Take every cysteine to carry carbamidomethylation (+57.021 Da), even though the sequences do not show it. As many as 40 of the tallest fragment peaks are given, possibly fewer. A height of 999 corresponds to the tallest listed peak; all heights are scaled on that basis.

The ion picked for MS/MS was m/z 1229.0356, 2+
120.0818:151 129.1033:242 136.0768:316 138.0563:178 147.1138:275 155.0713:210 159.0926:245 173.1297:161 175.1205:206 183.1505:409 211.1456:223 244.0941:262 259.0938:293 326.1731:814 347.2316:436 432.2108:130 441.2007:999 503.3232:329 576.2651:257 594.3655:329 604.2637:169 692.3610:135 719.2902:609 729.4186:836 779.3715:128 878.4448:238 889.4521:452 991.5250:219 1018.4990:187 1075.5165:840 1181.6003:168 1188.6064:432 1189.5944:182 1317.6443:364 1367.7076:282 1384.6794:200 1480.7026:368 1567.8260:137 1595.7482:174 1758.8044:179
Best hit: EEPLDDYDYELGECPEGVTVK
Est. probability: 99%
Theoretical neutral mass: 2456.0577 Da | Precursor error: -0.4 ppm | Intensity explained: 70% | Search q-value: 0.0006 | Source protein: MAX gene-associated protein (MGA, Q8IWI9) | Protein positions: 383-403 | Taxon: Homo sapiens | Measured neutral mass: 2456.057 Da | Stretches of unproven order: P3-D6, P15-E16, G17-V18, T19-V20
Marked peaks:
* 129.1033 = y1-H2O
* 136.0768 = Y immonium
* 147.1138 = y1
* 183.1505 = int(PL-CO)
* 211.1456 = int(PL)
* 259.0938 = b2
* 326.1731 = int(PLD)
* 347.2316 = y3
* 441.2007 = int(PLDD)
* 503.3232 = y5
* 604.2637 = int(PLDDY)
* 719.2902 = int(PLDDYD)
* 729.4186 = y7
* 889.4521 = y8
* 1018.4990 = y9
* 1075.5165 = y10
* 1188.6064 = y11
* 1317.6443 = y12
* 1480.7026 = y13
* 1595.7482 = y14
* 1758.8044 = y15

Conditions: The sample material stems from Homo sapiens. Experimental condition: strain: Jurkat clone E6-1; material: cells; medium: RPMI-1640 with 10% FBS. Proteins were cut into peptides with trypsin. Instrument = Q Exactive. Fragments with a clear isotope pattern were recalculated as singly charged ions.